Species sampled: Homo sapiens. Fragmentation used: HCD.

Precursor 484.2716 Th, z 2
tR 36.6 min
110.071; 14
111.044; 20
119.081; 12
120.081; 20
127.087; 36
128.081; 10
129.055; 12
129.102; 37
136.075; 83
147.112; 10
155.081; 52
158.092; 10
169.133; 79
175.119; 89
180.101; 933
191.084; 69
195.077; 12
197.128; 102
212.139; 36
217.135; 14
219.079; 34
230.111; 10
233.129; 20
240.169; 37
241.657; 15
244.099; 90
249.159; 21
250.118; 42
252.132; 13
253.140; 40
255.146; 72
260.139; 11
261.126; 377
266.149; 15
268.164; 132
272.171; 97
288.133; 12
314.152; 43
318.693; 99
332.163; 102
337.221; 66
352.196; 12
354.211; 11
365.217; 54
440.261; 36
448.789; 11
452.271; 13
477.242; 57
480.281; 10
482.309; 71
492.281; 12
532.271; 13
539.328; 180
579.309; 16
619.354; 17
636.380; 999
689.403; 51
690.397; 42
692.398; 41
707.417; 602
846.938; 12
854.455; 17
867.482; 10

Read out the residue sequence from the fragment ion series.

For the precursor at m/z 484.2716 in charge state 2+, the neutral mass is 966.529 Da.

The y-ion series, read from the C-terminus, with a start of 19.018 (water plus a proton):
y1 175.119: +156.101 = R
y2 272.171: +97.052 = P
y4 482.309: +210.138 = maybe L/I + P; order not shown
y5 539.328: +57.019 = G
y6 636.380: +97.052 = P
y7 707.417: +71.037 = A
y8 854.455: +147.038 = M(+15.99)
MH+ exceeds the last y ion by 113.08, corresponding to L/I

Reading from the N-terminal end, the b series starts at a proton (1.007):
b2 261.126: +260.119 = maybe L/I + M(+15.99), or P + Y; order not shown
b3 332.163: +71.037 = A

The steps fix LM[Oxidation]APG[210.138 Da]PR, where a mass stands for residues that they leave open. L = Leu or Ile.

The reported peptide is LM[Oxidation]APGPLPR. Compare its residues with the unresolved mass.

210.138: PL, 210.137 by calculation
The whole peptide comes to 966.532 Da, against 966.529 measured.

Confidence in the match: near certain, 99%
What each peak is: 636.380 -> y_6, 707.417 -> y_7, 261.126 -> b_2, 539.328 -> y_5, 268.164 -> b_3-CH4SO, 197.128 -> b_2-CH4SO, 332.163 -> b_3, 318.693 -> y_6^2, 272.171 -> y_2, 175.119 -> y_1, 255.146 -> y_2-NH3, 482.309 -> y_4, 191.084 -> int. M[Oxidation]A-CO, 365.217 -> b_4-CH4SO, 155.081 -> int. PG, 314.152 -> b_3-H2O, 690.397 -> y_7-NH3, 127.087 -> int. PG-CO, 219.079 -> int. M[Oxidation]A, 233.129 -> a_2, 619.354 -> y_6-NH3, 854.455 -> y_8, 241.657 -> y_4^2, 252.132 -> int. PGP, 452.271 -> precursor-CH4SO^2, 354.211 -> y_7^2, 158.092 -> y_1-NH3